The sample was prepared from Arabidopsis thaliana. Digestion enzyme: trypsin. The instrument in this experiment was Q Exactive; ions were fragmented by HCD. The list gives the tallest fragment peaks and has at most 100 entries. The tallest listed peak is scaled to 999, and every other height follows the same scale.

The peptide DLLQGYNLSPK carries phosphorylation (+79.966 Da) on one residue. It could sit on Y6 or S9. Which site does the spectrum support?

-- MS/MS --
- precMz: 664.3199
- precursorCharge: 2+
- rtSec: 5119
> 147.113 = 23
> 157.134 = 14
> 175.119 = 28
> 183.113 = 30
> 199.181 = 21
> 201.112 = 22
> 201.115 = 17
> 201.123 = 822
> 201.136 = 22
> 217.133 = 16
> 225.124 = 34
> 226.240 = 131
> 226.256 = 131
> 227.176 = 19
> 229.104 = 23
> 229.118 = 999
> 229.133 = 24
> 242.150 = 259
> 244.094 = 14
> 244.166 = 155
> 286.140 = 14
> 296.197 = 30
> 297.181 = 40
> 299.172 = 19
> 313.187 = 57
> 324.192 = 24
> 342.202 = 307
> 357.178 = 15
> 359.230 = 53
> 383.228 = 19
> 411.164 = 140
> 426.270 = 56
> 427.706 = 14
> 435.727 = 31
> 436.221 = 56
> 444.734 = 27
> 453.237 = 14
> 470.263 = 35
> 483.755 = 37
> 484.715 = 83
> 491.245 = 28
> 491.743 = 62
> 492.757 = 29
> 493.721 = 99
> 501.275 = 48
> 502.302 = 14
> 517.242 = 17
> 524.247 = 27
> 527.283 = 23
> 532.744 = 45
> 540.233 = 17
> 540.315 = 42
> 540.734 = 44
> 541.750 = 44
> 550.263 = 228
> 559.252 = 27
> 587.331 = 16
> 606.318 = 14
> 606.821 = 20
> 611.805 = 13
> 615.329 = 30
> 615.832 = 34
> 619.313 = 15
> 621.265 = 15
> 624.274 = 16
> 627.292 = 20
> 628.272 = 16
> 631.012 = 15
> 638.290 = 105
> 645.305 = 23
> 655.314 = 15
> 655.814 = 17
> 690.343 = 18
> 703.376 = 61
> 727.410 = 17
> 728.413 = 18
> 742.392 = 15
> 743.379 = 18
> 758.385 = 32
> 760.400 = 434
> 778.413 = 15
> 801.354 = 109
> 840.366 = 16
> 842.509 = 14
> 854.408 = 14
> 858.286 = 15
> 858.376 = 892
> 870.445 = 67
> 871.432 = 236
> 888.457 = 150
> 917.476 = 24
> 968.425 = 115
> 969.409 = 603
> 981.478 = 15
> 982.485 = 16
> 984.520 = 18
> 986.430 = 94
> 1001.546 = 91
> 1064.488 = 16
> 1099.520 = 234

The modification is assigned to S9: DLLQGYNLS[Phospho]PK. Ion(s) y3 at 411.164, y4 at 524.247 and y5 at 638.290: match for S9, no match for Y6.

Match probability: 99%
Fragment assignments: 147.113 -> y1 +K | 244.166 -> y2 +P | 411.164 -> y3 +S[Phospho] | 524.247 -> y4 +L | 638.290 -> y5 +N | 801.354 -> y6 +Y | 858.376 -> y7 +G | 986.430 -> y8 +Q | 493.721 -> y8^2 | 1099.520 -> y9 +L | 550.263 -> y9^2 | 229.118 -> b2 +DL | 342.202 -> b3 +L | 470.263 -> b4 +Q | 527.283 -> b5 +G | 690.343 -> b6 +Y | 917.476 -> b8 +NL | 313.187 -> y3-H3PO4 | 426.270 -> y4-H3PO4 | 540.315 -> y5-H3PO4 | 621.265 -> y5-NH3 | 703.376 -> y6-H3PO4 | 760.400 -> y7-H3PO4 | 840.366 -> y7-H2O | 888.457 -> y8-H3PO4 | 968.425 -> y8-H2O | 969.409 -> y8-NH3 | 444.734 -> y8-H3PO4^2 | 484.715 -> y8-H2O^2 | 1001.546 -> y9-H3PO4 | 501.275 -> y9-H3PO4^2 | 541.750 -> y9-NH3^2 | 324.192 -> b3-H2O | 453.237 -> b4-NH3 | 201.123 -> a2 | 615.329 -> p-H3PO4^2 | 655.314 -> p-H2O^2 | 199.181 -> internal-LL-CO | 227.176 -> internal-LL | 242.150 -> internal-LQ | 299.172 -> internal-LQG | 615.832 -> p-H3PO4^2 isotope | 655.814 -> p-H2O^2 isotope